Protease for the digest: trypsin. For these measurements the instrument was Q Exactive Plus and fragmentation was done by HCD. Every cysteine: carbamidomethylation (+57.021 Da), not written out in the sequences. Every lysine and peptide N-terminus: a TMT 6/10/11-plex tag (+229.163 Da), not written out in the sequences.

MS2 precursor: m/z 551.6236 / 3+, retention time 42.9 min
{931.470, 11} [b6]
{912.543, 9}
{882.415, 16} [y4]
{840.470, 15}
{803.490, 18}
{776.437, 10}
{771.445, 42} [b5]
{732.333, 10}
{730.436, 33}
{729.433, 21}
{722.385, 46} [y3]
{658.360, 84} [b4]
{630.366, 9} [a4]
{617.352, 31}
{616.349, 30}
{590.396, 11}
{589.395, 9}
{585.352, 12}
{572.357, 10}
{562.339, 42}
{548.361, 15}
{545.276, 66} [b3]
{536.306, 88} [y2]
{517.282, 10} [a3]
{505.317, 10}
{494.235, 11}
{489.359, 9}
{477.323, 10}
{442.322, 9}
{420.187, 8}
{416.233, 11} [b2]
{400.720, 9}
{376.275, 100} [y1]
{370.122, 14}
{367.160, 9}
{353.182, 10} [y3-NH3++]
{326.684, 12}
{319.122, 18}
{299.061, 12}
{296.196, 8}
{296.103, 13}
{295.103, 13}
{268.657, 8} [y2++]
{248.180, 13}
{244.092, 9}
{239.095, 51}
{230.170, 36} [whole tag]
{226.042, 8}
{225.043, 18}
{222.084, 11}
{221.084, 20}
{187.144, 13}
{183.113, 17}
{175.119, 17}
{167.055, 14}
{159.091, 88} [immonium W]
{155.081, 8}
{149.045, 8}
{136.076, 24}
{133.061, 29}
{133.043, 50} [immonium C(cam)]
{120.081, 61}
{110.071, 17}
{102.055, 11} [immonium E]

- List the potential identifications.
  * DAEILCWCK (high, 99%)

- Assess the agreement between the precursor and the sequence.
  m/z calculated: 551.6229. Resulting error: +1.3 ppm.

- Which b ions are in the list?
  b2, b3, b4, b5 and b6.

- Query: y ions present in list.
  y1, y2, y3 and y4.